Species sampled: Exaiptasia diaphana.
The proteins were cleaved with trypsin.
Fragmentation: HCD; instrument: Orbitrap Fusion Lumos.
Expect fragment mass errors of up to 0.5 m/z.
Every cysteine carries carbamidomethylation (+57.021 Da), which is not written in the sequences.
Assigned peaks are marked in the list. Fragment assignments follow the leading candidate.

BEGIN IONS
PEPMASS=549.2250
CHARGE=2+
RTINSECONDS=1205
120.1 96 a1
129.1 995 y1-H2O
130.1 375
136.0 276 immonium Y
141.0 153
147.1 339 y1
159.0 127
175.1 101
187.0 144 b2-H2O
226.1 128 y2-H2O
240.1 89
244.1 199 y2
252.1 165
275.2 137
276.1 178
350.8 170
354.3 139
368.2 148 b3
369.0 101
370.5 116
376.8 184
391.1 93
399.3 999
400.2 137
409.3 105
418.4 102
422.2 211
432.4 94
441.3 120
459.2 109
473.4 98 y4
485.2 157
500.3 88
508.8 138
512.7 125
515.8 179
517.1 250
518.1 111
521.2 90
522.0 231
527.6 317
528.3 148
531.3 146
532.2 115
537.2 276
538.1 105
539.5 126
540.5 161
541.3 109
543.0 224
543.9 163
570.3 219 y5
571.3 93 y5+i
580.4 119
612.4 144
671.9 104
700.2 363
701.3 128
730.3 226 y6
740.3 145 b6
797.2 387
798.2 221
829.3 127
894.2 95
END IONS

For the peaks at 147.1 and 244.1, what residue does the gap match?
The residue mass of proline (P) is 97.1, which matches the gap of 97.0.

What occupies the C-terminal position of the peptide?
Residue: lysine (K).

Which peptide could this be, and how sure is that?
1) M(ox)GYCPDNPK	very strong, 99%

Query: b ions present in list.
b3 and b6.